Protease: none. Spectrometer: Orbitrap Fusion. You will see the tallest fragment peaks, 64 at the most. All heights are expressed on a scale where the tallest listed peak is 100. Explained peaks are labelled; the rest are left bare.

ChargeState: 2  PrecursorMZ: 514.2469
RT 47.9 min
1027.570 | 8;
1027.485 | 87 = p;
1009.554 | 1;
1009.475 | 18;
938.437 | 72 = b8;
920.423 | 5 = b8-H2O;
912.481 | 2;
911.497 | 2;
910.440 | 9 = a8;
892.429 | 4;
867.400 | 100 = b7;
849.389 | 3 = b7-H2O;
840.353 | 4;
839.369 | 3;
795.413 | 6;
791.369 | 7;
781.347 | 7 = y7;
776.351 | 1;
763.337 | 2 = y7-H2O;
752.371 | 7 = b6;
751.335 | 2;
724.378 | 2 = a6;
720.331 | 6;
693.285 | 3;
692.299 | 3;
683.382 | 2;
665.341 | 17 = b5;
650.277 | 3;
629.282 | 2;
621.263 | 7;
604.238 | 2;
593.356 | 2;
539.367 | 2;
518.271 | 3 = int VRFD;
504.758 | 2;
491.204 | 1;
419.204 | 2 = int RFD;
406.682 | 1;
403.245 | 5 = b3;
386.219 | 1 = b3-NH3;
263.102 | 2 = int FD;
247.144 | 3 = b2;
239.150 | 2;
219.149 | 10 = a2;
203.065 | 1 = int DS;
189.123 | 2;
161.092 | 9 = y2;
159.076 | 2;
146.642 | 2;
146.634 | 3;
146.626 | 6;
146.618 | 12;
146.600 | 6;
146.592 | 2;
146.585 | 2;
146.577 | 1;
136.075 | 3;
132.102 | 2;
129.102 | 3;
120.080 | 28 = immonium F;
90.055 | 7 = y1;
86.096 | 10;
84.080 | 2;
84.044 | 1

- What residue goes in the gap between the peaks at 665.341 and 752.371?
  The gap comes to 87.030. The residue that fits is serine (S), residue mass 87.032.

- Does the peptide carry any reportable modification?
  Modifications to report: none.

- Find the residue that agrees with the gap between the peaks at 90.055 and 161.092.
  The spacing comes out at 71.037. That corresponds to alanine (A), residue mass 71.037.

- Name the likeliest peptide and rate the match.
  {"FVRFDSDAA": "very strong"}

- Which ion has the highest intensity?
  The peak at m/z 867.400 is assigned to b7, which represents the first 7 residues (FVRFDSD), charge 1+.

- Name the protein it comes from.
  HLA class I histocompatibility antigen, A alpha chain (HLA-A, P04439), residues 57 to 65 (not unique: other genes encoding it, 2).

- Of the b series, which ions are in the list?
  b2, b3, b5, b6, b7 and b8.

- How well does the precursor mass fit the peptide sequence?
  Expected m/z 514.2458; deviation +2.1 ppm.